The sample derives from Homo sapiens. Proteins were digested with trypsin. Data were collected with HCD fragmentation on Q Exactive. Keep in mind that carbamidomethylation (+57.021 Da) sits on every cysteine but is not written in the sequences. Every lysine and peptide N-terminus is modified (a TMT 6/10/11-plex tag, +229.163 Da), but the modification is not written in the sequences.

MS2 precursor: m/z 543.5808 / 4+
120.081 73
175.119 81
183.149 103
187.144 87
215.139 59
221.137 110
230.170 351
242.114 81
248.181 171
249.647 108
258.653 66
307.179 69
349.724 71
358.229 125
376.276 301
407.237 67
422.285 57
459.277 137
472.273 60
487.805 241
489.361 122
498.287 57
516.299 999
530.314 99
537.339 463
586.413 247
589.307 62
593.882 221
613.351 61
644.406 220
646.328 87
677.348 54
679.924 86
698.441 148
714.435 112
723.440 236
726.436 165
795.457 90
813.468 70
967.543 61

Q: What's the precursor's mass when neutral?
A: Taking the proton mass 1.00728 off the m/z and then multiplying by 4 gives 2170.294 Da.

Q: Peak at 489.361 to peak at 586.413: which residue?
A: The step is 97.052; proline (P) has residue mass 97.053 and matches it.

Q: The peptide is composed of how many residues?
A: The peptide is 16 residues long.

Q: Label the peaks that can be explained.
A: 187.144 = int. TL-CO, 215.139 = int. TL, 230.170 = tag ion, 358.229 = b1, 376.276 = y1, 422.285 = y5²⁺, 459.277 = b2, 487.805 = y6²⁺, 489.361 = y2, 498.287 = b3-H2O, 516.299 = b3, 537.339 = y7²⁺, 586.413 = y3, 593.882 = y8²⁺, 613.351 = b4, 644.406 = y9²⁺, 679.924 = y10²⁺, 698.441 = a5, 714.435 = y11-H2O²⁺, 723.440 = y11²⁺, 726.436 = b5, 795.457 = b6-H2O, 813.468 = b6, 967.543 = b8-H2O

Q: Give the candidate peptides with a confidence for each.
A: {"QTGPISATLVMTRPIK": "99%"}

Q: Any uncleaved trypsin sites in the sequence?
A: No missed cleavages.

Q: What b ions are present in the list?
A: b1, b2, b3, b4, b5 and b6.